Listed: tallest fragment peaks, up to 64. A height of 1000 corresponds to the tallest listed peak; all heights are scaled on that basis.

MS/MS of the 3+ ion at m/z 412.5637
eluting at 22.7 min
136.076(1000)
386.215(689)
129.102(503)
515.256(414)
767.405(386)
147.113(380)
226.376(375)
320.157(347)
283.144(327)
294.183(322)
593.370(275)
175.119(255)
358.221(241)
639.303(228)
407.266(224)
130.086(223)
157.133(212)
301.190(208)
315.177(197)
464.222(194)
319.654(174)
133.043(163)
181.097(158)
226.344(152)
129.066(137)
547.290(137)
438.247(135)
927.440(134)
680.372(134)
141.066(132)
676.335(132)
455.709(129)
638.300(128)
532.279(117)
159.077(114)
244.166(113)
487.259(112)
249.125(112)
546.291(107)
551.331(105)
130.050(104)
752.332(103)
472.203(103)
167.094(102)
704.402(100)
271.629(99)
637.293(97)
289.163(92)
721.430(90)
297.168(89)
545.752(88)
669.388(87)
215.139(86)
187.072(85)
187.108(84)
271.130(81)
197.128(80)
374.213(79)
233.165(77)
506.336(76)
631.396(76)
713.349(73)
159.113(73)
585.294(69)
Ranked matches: {"RASAEQSVLFK": "99%"}
Modifications: none; Formula: C54H90N16O17; Calculated monoisotopic mass: 1234.6670 Da; Share of listed intensity explained: 34%; Protein match: Beta/gamma crystallin domain-containing protein 1 (CRYBG1, Q9Y4K1); Neutral mass: 1234.669 Da; Order taken from the database: R1-S3
Ion assignments:
129.102  y1-H2O
130.086  y1-NH3
147.113  y1
249.125  b5-H2O^2+
294.183  y2
297.168  b3-H2O
315.177  b3
358.221  a4
386.215  b4
407.266  y3
506.336  y4
515.256  b5
593.370  y5
704.402  y6-NH3
721.430  y6
Probable second peptide in the scan: FYC[+57.0215]SELHGPK, 3+, precursor 413.19. Ions: y2 244.166, y3 301.190, y4 438.247, y5 551.331, y6 680.372, y7 767.405, y8 927.440

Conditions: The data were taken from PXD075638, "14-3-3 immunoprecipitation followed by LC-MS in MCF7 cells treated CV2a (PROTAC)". The sample material stems from Homo sapiens. The study tests whether a molecular glue-based PROTAC (CV2a), linking a 14-3-3/ERα stabilizer to a VHL ligand, stabilizes the 14-3-3/ERα complex in cells. MCF7 cells were treated with vehicle (DMSO) or 10 µM CV2a for 6 or 24 h, and endogenous 14-3-3 was immunoprecipitated and its interactors were profiled by label-free LC-MS/MS. The proteins underwent trypsin digestion. Fragmentation by HCD; spectra measured on Orbitrap Exploris 480.